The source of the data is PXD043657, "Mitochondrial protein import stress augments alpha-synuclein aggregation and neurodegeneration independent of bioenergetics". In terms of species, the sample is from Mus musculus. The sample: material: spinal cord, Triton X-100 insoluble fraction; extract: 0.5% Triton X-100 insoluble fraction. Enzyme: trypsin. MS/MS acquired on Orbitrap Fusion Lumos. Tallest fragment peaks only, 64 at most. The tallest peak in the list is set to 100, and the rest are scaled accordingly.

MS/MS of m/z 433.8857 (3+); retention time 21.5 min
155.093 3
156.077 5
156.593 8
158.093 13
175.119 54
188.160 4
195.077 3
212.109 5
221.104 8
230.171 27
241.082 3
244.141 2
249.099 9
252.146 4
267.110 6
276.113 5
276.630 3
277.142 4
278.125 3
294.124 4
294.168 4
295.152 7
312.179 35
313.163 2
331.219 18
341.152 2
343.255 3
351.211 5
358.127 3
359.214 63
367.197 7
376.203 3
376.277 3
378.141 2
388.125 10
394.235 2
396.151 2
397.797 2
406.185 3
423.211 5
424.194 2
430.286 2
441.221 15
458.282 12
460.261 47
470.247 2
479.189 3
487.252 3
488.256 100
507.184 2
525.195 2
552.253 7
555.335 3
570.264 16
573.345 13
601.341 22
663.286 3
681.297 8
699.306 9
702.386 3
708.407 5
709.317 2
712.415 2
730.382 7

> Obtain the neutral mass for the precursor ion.
The expression (m/z − 1.00728) × 3 evaluates to 1298.635 Da.

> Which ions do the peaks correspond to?
156.593 → y2^2
158.093 → y1-NH3
175.119 → y1
212.109 → y3-H2O^2
230.171 → cleaved tag
249.099 → int(EH-H2O)
267.110 → int(EH)
276.630 → y4-H2O^2
294.168 → y2-H2O
295.152 → y2-NH3
312.179 → y2
331.219 → a1
341.152 → y5-H2O^2
359.214 → b1
378.141 → int(EEH-H2O)
396.151 → int(EEH)
423.211 → y3-H2O
424.194 → y3-NH3
441.221 → y3
460.261 → a2
470.247 → b2-H2O
488.256 → b2
525.195 → int(EEEH)
552.253 → y4-H2O
570.264 → y4
573.345 → a3
601.341 → b3
681.297 → y5-H2O
699.306 → y5
702.386 → a4
730.382 → b4

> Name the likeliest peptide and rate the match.
(tmt)-EELEEEHR, 99%

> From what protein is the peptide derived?
Matrix-remodeling-associated protein 7 (Mxra7, Q9CZH7), residues 134 to 141.

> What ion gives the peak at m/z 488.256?
mz=488.256; ion=b2; description=the first 2 residues (EE), charge 1+